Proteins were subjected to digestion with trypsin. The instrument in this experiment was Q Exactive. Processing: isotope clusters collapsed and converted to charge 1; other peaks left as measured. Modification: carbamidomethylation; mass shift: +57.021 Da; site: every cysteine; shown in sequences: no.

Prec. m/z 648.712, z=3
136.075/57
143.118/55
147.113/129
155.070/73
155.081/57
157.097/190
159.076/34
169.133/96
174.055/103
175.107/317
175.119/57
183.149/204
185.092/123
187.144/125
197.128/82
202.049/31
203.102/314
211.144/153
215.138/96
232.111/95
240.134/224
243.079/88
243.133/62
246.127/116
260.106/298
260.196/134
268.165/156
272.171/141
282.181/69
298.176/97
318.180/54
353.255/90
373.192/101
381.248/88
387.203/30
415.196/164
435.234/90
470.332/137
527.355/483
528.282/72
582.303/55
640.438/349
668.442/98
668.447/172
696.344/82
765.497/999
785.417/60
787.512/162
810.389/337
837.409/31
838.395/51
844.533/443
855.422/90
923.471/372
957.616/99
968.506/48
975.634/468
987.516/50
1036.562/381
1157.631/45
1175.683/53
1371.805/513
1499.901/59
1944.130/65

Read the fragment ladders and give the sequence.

Since the precursor at m/z 648.712 has charge 3+, its neutral mass is 1943.114 Da.

Reading from the C-terminal end, the y series starts at water plus a proton (19.018):
y1 147.113: +128.095 = K
y2 260.196: +113.083 = L/I
y4 470.332: +210.136 = a gap, perhaps L/I + P
y5 527.355: +57.023 = G
y6 640.438: +113.083 = L/I
y7 787.512: +147.074 = F
y8 844.533: +57.021 = G
y9 957.616: +113.083 = L/I
y? 1175.683: +218.067 = a gap, perhaps A + M(+15.99), or M + S
y? 1371.805: +196.122 = a gap, perhaps P + V
y? 1499.901: +128.096 = K
Mass difference, last y ion to MH+: 444.22 = unidentified residues

b ladder, read from the N-terminal end, beginning with a proton (1.007):
b2 203.102: +202.095 = a gap, perhaps A + M, or T + T
b? 987.516: +784.414 = unidentified residues
b? 1157.631: +170.115 = a gap, perhaps A + V, or G + L/I

Joining the ladders at b 203.102 and y 1499.901: 242.13 = a gap, perhaps E + L/I, or K + N

Together the steps give <gap 202.095><gap 242.13>K<gap 196.122><gap 218.067>LGFLG<gap 210.136>LK, with each open stretch written as its mass. Any L could be I.

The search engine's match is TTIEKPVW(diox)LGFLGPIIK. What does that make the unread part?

TT accounts for the 202.095 gap (calc. 202.095).
IE accounts for the 242.13 gap (calc. 242.127).
PV accounts for the 196.122 gap (calc. 196.121).
W(diox) accounts for the 218.067 gap (calc. 218.069).
PI accounts for the 210.136 gap (calc. 210.137).
The whole peptide comes to 1943.113 Da, against 1943.114 measured.

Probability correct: 0.90
Fragment assignments: 147.113 y1; 175.107 a2; 185.092 b2-H2O; 187.144 y3++; 203.102 b2; 260.196 y2; 268.165 internal LGP; 298.176 b3-H2O; 318.180 internal LGF; 381.248 internal LGPI; 415.196 internal PVW(diox); 470.332 y4; 527.355 y5; 528.282 internal PVW(diox)L; 640.438 y6; 787.512 y7; 844.533 y8; 957.616 y9; 987.516 b8; 1157.631 b10; 1175.683 y10; 1371.805 y12; 1499.901 y13; 1944.130 precursor